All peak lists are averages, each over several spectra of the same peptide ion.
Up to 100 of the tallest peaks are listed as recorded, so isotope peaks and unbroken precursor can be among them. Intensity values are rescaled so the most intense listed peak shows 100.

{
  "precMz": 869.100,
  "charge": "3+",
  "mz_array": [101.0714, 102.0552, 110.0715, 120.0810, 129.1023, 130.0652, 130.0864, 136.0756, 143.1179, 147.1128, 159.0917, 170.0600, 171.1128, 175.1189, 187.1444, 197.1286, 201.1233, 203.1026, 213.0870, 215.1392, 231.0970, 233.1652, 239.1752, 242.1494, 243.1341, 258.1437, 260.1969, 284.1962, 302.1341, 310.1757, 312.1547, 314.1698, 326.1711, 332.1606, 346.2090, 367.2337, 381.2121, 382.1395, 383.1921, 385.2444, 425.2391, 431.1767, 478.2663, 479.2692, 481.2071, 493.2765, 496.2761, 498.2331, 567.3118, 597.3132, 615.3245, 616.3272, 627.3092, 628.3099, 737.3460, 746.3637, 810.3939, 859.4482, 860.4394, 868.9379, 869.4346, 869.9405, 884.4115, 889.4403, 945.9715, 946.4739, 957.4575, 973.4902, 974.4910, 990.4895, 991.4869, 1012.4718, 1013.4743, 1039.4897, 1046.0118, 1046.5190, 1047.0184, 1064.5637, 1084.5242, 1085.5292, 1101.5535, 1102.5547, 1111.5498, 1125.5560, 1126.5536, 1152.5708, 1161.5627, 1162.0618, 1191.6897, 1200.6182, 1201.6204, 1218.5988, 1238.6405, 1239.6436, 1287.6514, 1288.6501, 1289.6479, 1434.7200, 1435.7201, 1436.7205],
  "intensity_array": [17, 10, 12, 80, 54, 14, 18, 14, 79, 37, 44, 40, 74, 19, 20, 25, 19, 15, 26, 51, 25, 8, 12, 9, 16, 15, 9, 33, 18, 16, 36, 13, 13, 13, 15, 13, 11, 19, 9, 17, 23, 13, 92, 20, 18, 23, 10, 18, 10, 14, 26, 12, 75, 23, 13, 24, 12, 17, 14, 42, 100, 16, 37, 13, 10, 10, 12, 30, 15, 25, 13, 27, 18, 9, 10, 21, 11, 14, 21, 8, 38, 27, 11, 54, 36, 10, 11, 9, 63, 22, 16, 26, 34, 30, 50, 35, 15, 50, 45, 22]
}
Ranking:
- GLLTEAELDDIF[+0.9840]SVQNLMHPAYK [0.99]
Mods: deamidation on F12
Molecular formula: C117H181N27O38S
Bond coverage: 14 of 22
Protein match: Aspartate ammonia-lyase (aspA, P0AC38)
Organism: Escherichia coli
Fragment annotation: 101.0714 imm Q, 102.0552 imm E, 110.0715 imm H, 120.0810 imm F, 129.1023 y1-H2O, 130.0864 y1-NH3, 136.0756 imm Y, 143.1179 a2, 147.1128 y1, 171.1128 b2, 284.1962 b3, 302.1341 internal TEA, 310.1757 y2, 314.1698 internal AEL, 332.1606 internal PAY, 367.2337 b4-H2O, 381.2121 y3, 385.2444 b4, 431.1767 internal TEAE, 478.2663 y4, 479.2692 y4 iso1, 496.2761 b5-H2O, 567.3118 b6-H2O, 615.3245 y5, 616.3272 y5 iso1, 746.3637 y6, 859.4482 y7, 860.4394 y7 iso1, 973.4902 y8, 974.4910 y8 iso1, 1039.4897 b10-H2O, 1084.5242 y9-NH3, 1085.5292 y9-NH3 iso1, 1101.5535 y9, 1102.5547 y9 iso1, 1152.5708 b11-H2O, 1161.5627 y20^2+, 1162.0618 y20^2+ iso1, 1200.6182 y10, 1201.6204 y10 iso1, 1287.6514 y11, 1288.6501 y11 iso1, 1289.6479 y11 iso2

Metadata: The material is from Escherichia coli. Fragmentation | HCD.